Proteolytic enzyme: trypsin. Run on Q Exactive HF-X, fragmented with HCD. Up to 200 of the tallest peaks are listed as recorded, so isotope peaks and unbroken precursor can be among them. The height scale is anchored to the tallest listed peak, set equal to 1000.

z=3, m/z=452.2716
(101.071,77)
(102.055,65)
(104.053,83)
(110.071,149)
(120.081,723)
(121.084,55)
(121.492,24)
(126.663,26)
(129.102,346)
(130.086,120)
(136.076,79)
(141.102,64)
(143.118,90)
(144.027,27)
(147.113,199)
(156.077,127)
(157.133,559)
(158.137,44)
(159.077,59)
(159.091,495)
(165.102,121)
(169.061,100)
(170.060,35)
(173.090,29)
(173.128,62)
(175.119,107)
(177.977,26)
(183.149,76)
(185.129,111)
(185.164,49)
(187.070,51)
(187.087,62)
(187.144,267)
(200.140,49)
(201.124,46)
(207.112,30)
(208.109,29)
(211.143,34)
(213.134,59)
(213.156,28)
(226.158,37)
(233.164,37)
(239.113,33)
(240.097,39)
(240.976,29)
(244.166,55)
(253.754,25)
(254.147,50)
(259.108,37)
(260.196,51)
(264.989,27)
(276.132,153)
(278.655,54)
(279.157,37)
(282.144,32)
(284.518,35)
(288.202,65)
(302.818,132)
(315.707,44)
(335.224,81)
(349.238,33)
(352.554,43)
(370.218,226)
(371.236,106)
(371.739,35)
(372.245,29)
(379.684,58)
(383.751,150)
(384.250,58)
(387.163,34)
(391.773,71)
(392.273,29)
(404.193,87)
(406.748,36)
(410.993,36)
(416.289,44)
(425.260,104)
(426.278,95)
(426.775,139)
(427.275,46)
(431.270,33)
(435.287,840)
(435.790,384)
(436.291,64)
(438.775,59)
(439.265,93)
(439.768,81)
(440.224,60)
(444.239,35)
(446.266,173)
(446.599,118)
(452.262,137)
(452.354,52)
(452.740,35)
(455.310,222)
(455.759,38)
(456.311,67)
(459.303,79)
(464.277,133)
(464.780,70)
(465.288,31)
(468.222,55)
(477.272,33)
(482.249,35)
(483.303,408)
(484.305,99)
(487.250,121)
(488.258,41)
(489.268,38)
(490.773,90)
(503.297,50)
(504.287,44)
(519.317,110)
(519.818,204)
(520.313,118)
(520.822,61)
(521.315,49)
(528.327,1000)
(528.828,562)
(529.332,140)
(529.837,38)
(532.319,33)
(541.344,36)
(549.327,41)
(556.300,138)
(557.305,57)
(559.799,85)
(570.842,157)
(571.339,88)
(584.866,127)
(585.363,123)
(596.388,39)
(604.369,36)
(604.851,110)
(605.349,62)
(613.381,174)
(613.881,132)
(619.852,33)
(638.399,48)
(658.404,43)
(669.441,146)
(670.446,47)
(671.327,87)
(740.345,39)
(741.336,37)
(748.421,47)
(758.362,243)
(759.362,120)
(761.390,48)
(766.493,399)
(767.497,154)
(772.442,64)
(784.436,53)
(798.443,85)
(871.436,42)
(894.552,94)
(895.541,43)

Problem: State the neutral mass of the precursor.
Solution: Applying (m/z − 1.00728) × 3 yields 1353.793 Da.

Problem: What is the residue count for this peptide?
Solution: 11 residues long.

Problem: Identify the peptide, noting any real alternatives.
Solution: EGLWSLRRLPK
Certainty: confident
Also possible: nothing close

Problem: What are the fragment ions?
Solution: 102.055 a1, 129.102 y1-H2O, 130.086 y1-NH3, 147.113 y1, 159.077 a2, 159.091 imm. W, 169.061 b2-H2O, 187.070 b2, 244.166 y2, 282.144 b3-H2O, 335.224 y5^2+, 352.554 y8^3+, 391.773 y6^2+, 392.273 y6^2+ M+1, 426.278 y7-H2O^2+, 426.775 y7-NH3^2+, 427.275 y7-NH3^2+ M+1, 435.287 y7^2+, 435.790 y7^2+ M+1, 436.291 y7^2+ M+2, 446.266 precursor-H2O^3+, 446.599 precursor-H2O^3+ M+1, 468.222 b4-H2O, 490.773 b8-H2O^2+, 519.317 y8-H2O^2+, 519.818 y8-NH3^2+, 528.327 y8^2+, 528.828 y8^2+ M+1, 529.332 y8^2+ M+2, 529.837 y8^2+ M+3, 584.866 y9^2+, 585.363 y9^2+ M+1, 604.369 y10-H2O^2+, 604.851 b10^2+, 605.349 b10^2+ M+1, 613.381 y10^2+, 613.881 y10^2+ M+1, 669.441 y5, 670.446 y5 M+1
Probable co-eluting peptide: RVNILSDMHLR (3+, m/z 451.92): 175.119 y1, 288.202 y2, 370.218 b3, 425.260 y3, 483.303 b4, 556.300 y4, 596.388 b5, 671.327 y5, 758.362 y6, 798.443 b7